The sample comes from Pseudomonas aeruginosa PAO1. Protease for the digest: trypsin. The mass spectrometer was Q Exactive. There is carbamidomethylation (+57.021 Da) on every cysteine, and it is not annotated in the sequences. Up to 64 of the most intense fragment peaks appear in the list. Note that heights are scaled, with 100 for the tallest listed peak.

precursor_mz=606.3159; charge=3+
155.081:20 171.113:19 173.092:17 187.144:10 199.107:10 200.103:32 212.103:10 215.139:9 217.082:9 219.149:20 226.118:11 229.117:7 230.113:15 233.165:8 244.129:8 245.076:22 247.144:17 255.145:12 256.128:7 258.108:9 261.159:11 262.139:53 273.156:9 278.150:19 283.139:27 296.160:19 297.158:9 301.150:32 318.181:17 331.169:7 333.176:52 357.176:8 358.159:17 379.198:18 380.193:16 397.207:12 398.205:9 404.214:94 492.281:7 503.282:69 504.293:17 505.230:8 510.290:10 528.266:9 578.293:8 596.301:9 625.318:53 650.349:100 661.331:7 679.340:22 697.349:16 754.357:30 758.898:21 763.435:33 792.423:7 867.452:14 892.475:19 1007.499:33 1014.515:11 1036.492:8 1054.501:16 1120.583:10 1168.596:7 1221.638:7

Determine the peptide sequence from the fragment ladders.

Precursor record: m/z 606.3159 | charge 3+ | neutral mass 1815.926 Da.

y series (read from the C-terminus; start 19.018, water plus a proton):
y2 262.139: +243.121 = a gap that may be D + K, or R + S (this step gives no order)
y3 333.176: +71.037 = A
y4 404.214: +71.038 = A
y5 503.282: +99.068 = V
y6 650.349: +147.067 = F
y7 763.435: +113.086 = L/I
y8 892.475: +129.040 = E
y9 1007.499: +115.024 = D
y10 1120.583: +113.084 = L/I
y11 1221.638: +101.055 = T
From the final y ion to the whole peptide (MH+): 595.30 = a stretch that the mass alone does not identify

b series, N-terminal residue first, counted from a proton (1.007):
b? 200.103: +199.096 = a gap that may be A + Q (this step gives no order)
b? 301.150: +101.047 = T
b? 398.205: +97.055 = P
b? 596.301: +198.096 = a gap that may be P + T (this step gives no order)
b? 697.349: +101.048 = T
b? 1054.501: +357.152 = a stretch that the mass alone does not identify

That gives [199.096]TP[198.096]TLDELFVAA[243.121]; these steps do not settle the rest. L = Leu or Ile.

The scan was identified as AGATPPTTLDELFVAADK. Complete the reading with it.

Gap 199.096 -> AGA (199.096)
Gap 198.096 -> PT (198.100)
Gap 243.121 -> DK (243.122)
Its calculated mass is 1815.925 Da, and the precursor gives 1815.926.

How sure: 0.99
Fragment matches:
- 155.08: int AT-H2O
- 171.11: int VA
- 173.09: int AT
- 187.14: int TL-CO
- 199.11: int TP
- 200.10: b3
- 212.10: int GAT-H2O
- 215.14: int TL
- 217.08: int DE-CO
- 219.15: int FV-CO
- 229.12: int LD
- 230.11: int GAT
- 233.17: int LF-CO
- 244.13: y2-H2O
- 245.08: int DE
- 247.14: int FV
- 258.11: int AAD
- 261.16: int LF
- 262.14: y2
- 273.16: a4
- 278.15: int TPP-H2O
- 283.14: b4-H2O
- 296.16: int TPP
- 301.15: b4
- 318.18: int FVA
- 333.18: y3
- 357.18: int VAAD
- 358.16: int LDE
- 380.19: b5-H2O
- 397.21: int TPPT
- 398.21: b5
- 404.21: y4
- 503.28: y5
- 505.23: int DELF
- 510.29: int PPTTL
- 528.27: int PTTLD
- 578.29: b7-H2O
- 596.30: b7
- 625.32: int PPTTLD
- 650.35: y6
- 679.34: b8-H2O
- 697.35: b8
- 758.90: y14++
- 763.44: y7
- 792.42: b9-H2O
- 892.48: y8
- 1007.50: y9
- 1036.49: b11-H2O
- 1054.50: b11
- 1120.58: y10
- 1221.64: y11